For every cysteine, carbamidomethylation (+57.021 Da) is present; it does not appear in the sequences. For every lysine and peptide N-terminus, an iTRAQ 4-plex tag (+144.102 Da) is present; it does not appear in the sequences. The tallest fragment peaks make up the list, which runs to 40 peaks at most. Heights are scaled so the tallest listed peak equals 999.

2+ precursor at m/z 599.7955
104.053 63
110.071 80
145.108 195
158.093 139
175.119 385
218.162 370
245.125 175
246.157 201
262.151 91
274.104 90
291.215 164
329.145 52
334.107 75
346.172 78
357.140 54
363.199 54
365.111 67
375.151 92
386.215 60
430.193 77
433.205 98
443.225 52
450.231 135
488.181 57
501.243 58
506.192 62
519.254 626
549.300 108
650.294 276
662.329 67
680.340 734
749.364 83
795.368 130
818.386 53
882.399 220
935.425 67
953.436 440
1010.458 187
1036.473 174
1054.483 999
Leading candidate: TASDMVSTSR
Confidence in the match: confident
Chemical formula: C44[13C]3H83N14[15N]O19S | Calculated monoisotopic mass: 1197.5781 Da | Explained intensity: 71% | Protein: 26S proteasome non-ATPase regulatory subunit 12 (Psmd12, Q9D8W5) | Protein positions: 56-65 | Neutral mass: 1197.576 Da | Residues the ladder does not order: none
Peak labels: 104.053 (immonium M) | 145.108 (cleaved tag) | 158.093 (y1-NH3) | 175.119 (y1) | 218.162 (a1) | 245.125 (y2-NH3) | 246.157 (b1) | 262.151 (y2) | 274.104 (internal ASD) | 334.107 (internal SDM) | 346.172 (y3-NH3) | 363.199 (y3) | 386.215 (b3-H2O) | 433.205 (y4-NH3) | 450.231 (y4) | 501.243 (b4-H2O) | 519.254 (b4) | 549.300 (y5) | 650.294 (b5) | 662.329 (y6-H2O) | 680.340 (y6) | 749.364 (b6) | 795.368 (y7) | 818.386 (b7-H2O) | 882.399 (y8) | 935.425 (y9-H2O) | 953.436 (y9)

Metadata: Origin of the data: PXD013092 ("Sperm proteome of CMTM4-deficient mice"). The biological material was derived from Mus musculus. The protease used was trypsin. The experiment used Q Exactive as its mass spectrometer.